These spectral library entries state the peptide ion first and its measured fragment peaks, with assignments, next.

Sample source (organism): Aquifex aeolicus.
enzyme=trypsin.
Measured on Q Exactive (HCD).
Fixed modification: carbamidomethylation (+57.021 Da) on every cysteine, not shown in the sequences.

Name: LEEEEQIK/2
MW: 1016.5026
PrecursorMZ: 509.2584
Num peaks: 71
152.106 2
153.275 2
170.116 2
175.118 8
178.849 2
183.076 3
183.112 5
187.107 5
195.076 5
197.128 7
199.180 4
200.102 2
201.123 9
212.102 4
213.087 3
215.139 100 a2
217.081 3
231.098 4 int(EE-CO)
240.097 4 int(EQ-H2O)
241.081 10 int(EE-H2O)
243.134 46 b2
258.108 12 int(EQ)
259.092 9 int(EE)
260.196 20 y2
262.140 4
266.114 3
304.091 2
359.204 9
369.141 9 int(EEQ-H2O)
370.125 7 int(EEE-H2O)
370.244 6 y3-H2O
371.231 8 y3-NH3
387.151 10 int(EEQ)
388.136 4 int(EEE)
388.255 11 y3
405.164 3
420.993 3
422.994 5
425.647 3
472.292 3
498.185 8
499.170 6
499.290 4 y4-H2O
500.287 4
516.190 11 int(EEEQ)
517.297 17 y4
584.257 3
609.337 3
611.269 3
627.246 2
627.354 3
628.331 7 y5-H2O
629.277 4
630.273 3
633.321 7
645.237 5
646.339 26 y5
734.350 5
738.372 4
739.365 3
754.362 6
755.357 2
756.391 9
757.378 29 y6-H2O
774.403 6
775.384 95 y6
789.406 4
870.476 4
886.415 20 y7-H2O
903.437 3
904.425 56 y7
Confidence: very strong